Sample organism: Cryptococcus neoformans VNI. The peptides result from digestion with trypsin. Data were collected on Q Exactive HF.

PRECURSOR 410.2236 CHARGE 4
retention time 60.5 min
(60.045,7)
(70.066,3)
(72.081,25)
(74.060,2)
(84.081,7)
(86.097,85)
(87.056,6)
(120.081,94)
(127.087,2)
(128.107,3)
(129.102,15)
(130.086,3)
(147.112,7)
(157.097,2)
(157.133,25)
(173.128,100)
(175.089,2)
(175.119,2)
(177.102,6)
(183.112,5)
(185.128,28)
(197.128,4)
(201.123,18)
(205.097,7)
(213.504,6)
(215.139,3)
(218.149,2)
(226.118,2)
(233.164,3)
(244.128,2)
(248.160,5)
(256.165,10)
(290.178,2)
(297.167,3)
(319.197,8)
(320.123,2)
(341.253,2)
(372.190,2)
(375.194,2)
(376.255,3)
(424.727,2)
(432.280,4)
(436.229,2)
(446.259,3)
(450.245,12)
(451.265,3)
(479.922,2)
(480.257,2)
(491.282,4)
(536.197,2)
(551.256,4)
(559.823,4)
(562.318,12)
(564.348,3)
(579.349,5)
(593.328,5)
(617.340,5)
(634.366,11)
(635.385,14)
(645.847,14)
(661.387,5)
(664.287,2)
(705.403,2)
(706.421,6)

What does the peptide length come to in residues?
It has 15 residues.

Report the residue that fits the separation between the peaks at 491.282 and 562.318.
The separation is 71.036, consistent with alanine (A) at residue mass 71.037.

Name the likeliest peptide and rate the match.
{"SLFGDTDKLVADKTK": 0.99}

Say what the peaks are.
60.045	a1
72.081	immonium V
74.060	y1(2+)
84.081	immonium K-NH3
86.097	immonium L/I
120.081	immonium F
129.102	y1-H2O
130.086	y1-NH3
147.112	y1
173.128	a2
177.102	int FG-CO
183.112	b2-H2O
201.123	b2
205.097	int FG
244.128	int DK
248.160	y2
320.123	int FGD
341.253	int KLV
376.255	y3
479.922	y13(3+)
480.257	y13(3+) isotope
491.282	y4
559.823	y10(2+)
562.318	y5
617.340	y11(2+)
645.847	y12(2+)
661.387	y6

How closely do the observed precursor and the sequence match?
m/z (calc) = 410.2241; error = -1.2 ppm.

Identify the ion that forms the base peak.
Assignment for m/z 173.128: a2, i.e. the first 2 residues (SL), charge 1+, minus CO.